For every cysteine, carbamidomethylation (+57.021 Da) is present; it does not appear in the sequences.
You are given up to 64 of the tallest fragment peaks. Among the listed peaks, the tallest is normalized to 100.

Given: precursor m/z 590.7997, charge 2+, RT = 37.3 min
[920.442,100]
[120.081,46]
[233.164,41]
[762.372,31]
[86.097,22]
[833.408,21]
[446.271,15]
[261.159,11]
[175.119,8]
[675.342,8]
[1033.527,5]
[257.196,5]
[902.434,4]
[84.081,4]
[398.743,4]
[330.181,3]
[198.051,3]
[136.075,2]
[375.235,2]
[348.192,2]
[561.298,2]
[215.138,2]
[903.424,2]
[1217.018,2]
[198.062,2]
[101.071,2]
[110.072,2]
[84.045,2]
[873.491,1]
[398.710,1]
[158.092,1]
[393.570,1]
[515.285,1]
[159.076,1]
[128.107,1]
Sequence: FLSASNDASIR
Reliability: very strong, 99%
PTMs: none; Calculated monoisotopic mass: 1179.5884 Da; Error: -3.0 ppm; Share of listed intensity explained: 90%; Backbone bonds with an ion: 9 of 10; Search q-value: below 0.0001; From protein: Putative phospholipase A-2-activating protein (A0A3Q0KCV0); Protein positions: 216-226; Taxon: Schistosoma mansoni; Residues whose order the peaks leave open: S9-I10
Peak assignments:
immonium L/I: 86.10
immonium F: 120.08
y1-NH3+: 158.09
int(SA): 159.08
y1+: 175.12
a2+: 233.16
b2+: 261.16
b3-H2O+: 330.18
b3+: 348.19
y3+: 375.24
y4+: 446.27
y5+: 561.30
y6+: 675.34
y7+: 762.37
y8+: 833.41
y9-H2O+: 902.43
y9+: 920.44
y10+: 1033.53

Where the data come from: The sample originates from Schistosoma mansoni. Conditions of this sample: material: esophageal fragment of adult worm; time: adult, 45 days after mouse infection. Protein cleavage by trypsin. Instrument for these spectra: Q Exactive HF.